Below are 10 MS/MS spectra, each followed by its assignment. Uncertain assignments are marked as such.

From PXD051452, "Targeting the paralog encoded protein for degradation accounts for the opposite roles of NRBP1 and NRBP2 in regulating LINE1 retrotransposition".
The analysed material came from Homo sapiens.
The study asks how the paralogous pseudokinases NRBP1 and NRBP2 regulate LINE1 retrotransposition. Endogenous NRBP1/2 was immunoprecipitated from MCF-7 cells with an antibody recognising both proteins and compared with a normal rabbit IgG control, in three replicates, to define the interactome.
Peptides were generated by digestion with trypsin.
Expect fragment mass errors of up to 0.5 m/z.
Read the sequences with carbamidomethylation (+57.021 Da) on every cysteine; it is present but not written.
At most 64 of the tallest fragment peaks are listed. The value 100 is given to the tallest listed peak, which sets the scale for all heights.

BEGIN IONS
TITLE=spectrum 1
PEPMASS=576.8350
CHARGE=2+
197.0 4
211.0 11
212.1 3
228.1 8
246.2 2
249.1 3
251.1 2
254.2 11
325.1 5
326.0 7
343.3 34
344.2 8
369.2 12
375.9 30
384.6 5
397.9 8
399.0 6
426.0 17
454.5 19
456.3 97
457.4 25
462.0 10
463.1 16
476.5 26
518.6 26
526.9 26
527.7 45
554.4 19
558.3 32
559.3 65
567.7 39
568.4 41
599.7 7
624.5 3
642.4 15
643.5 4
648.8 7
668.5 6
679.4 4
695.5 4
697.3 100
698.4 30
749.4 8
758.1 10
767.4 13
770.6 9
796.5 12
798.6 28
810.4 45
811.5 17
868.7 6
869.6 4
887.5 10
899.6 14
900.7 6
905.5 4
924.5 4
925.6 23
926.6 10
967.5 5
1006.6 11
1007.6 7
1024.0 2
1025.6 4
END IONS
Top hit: no peptide assigned

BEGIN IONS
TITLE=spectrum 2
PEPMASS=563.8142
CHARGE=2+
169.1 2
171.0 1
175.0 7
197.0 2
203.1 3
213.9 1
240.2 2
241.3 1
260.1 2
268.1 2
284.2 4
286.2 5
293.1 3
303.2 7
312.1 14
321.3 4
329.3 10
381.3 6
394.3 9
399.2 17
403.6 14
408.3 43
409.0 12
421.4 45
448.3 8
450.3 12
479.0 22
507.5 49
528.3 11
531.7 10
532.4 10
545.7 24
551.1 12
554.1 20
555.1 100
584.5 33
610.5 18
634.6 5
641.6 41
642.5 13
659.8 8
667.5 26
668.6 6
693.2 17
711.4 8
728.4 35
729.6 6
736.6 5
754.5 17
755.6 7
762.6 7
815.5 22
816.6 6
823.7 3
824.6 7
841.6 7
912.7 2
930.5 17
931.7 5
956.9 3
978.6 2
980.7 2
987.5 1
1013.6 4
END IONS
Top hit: unassigned

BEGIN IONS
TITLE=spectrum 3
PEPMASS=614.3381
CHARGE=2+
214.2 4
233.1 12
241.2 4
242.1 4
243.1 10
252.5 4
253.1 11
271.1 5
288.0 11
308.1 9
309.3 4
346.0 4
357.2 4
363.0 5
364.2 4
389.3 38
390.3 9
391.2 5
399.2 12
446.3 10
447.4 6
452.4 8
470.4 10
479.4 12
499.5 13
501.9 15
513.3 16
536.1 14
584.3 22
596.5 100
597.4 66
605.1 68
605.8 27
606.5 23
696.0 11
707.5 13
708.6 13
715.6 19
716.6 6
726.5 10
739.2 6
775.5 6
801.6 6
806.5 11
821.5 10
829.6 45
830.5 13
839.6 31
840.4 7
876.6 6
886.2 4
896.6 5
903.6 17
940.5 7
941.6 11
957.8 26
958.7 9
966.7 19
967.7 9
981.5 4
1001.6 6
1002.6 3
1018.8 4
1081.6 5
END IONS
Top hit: (ac)-DLQNVNITLR (90%)
Theoretical neutral mass: 1226.6619 Da
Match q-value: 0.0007
Peak annotations:
mz,ion
243.1,a2
253.1,b2-H2O
271.1,b2
389.3,y3
390.3,y3 13C
399.2,b3
479.4,y8^2
513.3,b4
536.1,y9^2
605.1,p-H2O^2
715.6,y6
716.6,y6 13C
726.5,b6
821.5,b7-H2O
829.6,y7
830.5,y7 13C
839.6,b7
840.4,b7 13C
940.5,b8
957.8,y8
958.7,y8 13C

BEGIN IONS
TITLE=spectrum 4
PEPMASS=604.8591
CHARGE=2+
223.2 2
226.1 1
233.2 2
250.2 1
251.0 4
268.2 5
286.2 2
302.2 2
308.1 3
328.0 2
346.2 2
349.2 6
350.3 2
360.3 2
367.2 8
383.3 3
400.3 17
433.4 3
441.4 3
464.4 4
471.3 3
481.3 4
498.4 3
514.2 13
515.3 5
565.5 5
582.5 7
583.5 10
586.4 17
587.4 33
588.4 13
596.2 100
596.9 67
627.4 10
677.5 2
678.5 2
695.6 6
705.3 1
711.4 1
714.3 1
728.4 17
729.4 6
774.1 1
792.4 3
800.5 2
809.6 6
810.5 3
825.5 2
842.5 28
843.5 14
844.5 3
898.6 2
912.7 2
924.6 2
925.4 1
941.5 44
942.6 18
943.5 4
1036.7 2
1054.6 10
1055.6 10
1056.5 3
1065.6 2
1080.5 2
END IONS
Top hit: (+26)-KLVNTINPGAR (85%)
Theoretical neutral mass: 1207.7037 Da
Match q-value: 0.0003
Peak annotations:
mz,ion
250.2,b2-H2O
268.2,b2
349.2,b3-H2O
367.2,b3
383.3,y4-NH3
400.3,y4
464.4,b4-NH3
471.3,y9^2
481.3,b4
514.2,y5
515.3,y5 13C
565.5,b5-NH3
582.5,b5
596.2,p-H2O^2
627.4,y6
677.5,b6-H2O
678.5,b6-NH3
695.6,b6
728.4,y7
729.4,y7 13C
792.4,b7-NH3
809.6,b7
810.5,b7 13C
825.5,y8-NH3
842.5,y8
843.5,y8 13C
941.5,y9
942.6,y9 13C
1054.6,y10

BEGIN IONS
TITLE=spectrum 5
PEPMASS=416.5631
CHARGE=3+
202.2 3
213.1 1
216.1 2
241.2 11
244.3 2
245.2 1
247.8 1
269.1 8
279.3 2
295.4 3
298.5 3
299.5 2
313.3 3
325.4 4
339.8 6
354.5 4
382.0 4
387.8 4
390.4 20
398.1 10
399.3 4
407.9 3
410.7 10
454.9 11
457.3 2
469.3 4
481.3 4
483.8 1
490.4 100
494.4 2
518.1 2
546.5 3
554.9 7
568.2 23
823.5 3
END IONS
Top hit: (+26)-LEAEIATYRR (85%)
Theoretical neutral mass: 1246.6670 Da
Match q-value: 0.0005
Peak annotations:
mz,ion
241.2,a2
269.1,b2
390.4,y6^2
410.7,p-H2O^3
454.9,y7^2
469.3,b4
481.3,y8-H2O^2
490.4,y8^2
554.9,y9^2

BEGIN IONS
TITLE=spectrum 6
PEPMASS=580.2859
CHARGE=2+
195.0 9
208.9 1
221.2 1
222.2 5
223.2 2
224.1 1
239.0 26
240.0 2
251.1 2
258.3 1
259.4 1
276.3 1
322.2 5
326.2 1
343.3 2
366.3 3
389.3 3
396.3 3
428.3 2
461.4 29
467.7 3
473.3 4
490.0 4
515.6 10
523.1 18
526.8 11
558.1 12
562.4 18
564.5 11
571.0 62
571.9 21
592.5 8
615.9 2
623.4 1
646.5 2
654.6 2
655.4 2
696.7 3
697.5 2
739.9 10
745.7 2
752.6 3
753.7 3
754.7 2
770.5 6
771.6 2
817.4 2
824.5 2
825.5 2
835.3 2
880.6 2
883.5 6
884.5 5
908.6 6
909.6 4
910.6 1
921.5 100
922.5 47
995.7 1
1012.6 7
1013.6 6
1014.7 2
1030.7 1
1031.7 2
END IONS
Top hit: THPQW(kyn)YPAR (90%)
Theoretical neutral mass: 1158.5570 Da
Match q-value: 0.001
Peak annotations:
mz,ion
239.0,b2
343.3,y3
461.4,y7^2
571.0,p-H2O^2
817.4,b6
824.5,y6
921.5,y7
922.5,y7 13C

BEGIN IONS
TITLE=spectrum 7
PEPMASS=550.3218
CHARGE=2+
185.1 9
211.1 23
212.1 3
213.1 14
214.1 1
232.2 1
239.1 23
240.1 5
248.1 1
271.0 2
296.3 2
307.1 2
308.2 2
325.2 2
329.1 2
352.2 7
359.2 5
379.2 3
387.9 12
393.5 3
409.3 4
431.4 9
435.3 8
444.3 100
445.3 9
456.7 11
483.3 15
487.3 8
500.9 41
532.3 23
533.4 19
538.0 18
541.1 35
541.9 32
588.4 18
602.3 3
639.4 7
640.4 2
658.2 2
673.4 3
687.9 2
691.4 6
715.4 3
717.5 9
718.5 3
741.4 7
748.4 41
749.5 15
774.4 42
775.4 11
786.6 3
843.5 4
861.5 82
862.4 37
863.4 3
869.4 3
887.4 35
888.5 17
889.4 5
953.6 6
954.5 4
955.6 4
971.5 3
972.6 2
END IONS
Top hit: none found

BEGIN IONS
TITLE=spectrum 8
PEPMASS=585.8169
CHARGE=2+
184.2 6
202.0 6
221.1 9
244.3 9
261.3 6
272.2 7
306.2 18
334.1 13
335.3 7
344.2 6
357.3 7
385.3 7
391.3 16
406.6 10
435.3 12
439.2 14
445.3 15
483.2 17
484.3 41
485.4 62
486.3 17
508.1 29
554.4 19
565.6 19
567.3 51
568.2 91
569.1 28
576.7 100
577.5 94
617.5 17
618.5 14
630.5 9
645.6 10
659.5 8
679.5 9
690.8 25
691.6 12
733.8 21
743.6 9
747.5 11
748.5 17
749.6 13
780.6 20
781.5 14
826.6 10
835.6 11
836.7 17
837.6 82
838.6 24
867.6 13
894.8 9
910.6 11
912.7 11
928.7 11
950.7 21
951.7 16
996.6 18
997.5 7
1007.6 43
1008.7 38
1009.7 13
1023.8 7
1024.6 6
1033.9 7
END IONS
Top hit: (+26)-HGLGYSLLER (85%)
Theoretical neutral mass: 1169.6193 Da
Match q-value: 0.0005
Peak annotations:
mz,ion
221.1,b2
391.3,b4
554.4,b5
576.7,p-H2O^2
617.5,y5
780.6,y6
837.6,y7
838.6,y7 13C
867.6,b8
950.7,y8
951.7,y8 13C
996.6,b9
997.5,b9 13C
1007.6,y9

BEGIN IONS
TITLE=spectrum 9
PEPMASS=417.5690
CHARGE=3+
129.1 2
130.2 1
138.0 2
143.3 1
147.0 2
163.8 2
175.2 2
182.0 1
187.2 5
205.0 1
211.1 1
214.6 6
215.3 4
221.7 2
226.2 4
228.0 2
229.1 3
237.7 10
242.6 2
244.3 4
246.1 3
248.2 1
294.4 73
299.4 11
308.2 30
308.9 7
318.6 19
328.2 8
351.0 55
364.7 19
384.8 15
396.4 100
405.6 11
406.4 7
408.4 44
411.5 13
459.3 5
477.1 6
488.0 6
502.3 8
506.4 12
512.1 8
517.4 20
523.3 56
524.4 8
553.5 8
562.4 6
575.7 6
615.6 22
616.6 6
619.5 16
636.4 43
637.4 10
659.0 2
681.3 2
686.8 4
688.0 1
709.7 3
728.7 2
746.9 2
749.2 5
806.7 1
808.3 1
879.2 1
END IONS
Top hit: (+26)-HKPLLIDM(ox)NK (60%)
Peak annotations:
mz,ion
244.3,y2-NH3
299.4,b5-H2O^2
308.2,b5^2
318.6,y5^2
364.7,b6^2
408.4,y3
502.3,b4
523.3,y4
524.4,y4 13C
615.6,b5
616.6,b5 13C
636.4,y5
637.4,y5 13C
728.7,b6

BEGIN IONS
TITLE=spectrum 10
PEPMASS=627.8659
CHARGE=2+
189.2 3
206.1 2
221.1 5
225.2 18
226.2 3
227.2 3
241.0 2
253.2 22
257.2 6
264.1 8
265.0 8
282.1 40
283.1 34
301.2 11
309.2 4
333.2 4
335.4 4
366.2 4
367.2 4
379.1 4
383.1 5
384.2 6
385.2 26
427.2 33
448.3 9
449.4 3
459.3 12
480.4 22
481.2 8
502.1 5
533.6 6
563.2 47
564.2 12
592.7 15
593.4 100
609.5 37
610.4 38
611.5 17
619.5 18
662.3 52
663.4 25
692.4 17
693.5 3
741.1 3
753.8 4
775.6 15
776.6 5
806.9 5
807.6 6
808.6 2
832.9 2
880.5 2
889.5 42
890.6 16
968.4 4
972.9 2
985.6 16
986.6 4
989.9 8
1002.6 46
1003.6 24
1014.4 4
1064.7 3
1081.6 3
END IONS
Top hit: (+26)-LLLNLVDCIR (85%)
Theoretical neutral mass: 1253.7166 Da
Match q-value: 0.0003
Peak annotations:
mz,ion
225.2,a2
253.2,b2
366.2,b3
448.3,y3
449.4,y3 13C
480.4,b4
481.2,b4 13C
563.2,y4
564.2,y4 13C
593.4,b5
662.3,y5
663.4,y5 13C
692.4,b6
693.5,b6 13C
775.6,y6
776.6,y6 13C
807.6,b7
808.6,b7 13C
889.5,y7
890.6,y7 13C
985.6,y8-NH3
986.6,y8-NH3 13C
1002.6,y8
1003.6,y8 13C